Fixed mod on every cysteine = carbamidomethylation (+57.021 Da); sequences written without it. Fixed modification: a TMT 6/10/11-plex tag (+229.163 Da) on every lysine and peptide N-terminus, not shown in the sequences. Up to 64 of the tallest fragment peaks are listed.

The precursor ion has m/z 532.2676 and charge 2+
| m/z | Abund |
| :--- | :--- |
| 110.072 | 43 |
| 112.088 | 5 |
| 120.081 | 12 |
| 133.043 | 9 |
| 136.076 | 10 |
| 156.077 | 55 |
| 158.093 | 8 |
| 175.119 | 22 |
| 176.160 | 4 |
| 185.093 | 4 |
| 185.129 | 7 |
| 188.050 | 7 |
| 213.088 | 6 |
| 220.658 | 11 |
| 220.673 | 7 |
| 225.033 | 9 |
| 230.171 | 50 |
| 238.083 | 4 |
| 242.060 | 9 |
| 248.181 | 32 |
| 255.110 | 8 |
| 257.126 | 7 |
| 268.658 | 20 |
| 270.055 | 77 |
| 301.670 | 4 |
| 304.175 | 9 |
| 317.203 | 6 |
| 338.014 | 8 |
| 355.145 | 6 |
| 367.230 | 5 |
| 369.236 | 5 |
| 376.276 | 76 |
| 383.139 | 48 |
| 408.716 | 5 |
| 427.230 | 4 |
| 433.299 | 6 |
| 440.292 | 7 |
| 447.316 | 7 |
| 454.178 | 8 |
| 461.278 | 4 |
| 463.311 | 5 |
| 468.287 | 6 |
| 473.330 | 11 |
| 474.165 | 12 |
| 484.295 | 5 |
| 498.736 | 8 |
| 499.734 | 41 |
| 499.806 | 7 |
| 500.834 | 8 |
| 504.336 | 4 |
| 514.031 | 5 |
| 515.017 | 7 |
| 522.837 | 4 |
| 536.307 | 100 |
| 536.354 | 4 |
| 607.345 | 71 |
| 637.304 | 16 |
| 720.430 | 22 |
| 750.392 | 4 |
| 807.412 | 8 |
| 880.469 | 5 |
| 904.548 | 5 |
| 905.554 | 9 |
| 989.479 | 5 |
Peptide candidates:
- YEDLGTH (0.30)
Precursor neutral mass: 1062.521 Da
Ion assignments:
mz,ion
156.077,y1 +H
257.126,y2 +T
427.230,y4 +LG
637.304,b3 +YED
750.392,b4 +L
807.412,b5 +G
110.072,immonium H
136.076,immonium Y
230.171,cleaved tag

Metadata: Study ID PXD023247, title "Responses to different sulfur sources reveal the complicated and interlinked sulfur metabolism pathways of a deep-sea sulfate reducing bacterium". The sample material stems from Oceanidesulfovibrio marinus. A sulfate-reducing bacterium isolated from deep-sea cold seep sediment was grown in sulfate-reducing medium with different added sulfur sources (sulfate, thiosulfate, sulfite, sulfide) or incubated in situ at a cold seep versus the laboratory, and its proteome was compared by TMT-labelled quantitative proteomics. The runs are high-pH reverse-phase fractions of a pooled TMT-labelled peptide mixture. Proteins were proteolysed with trypsin. Fragment spectra were generated by HCD and measured on Q Exactive Plus.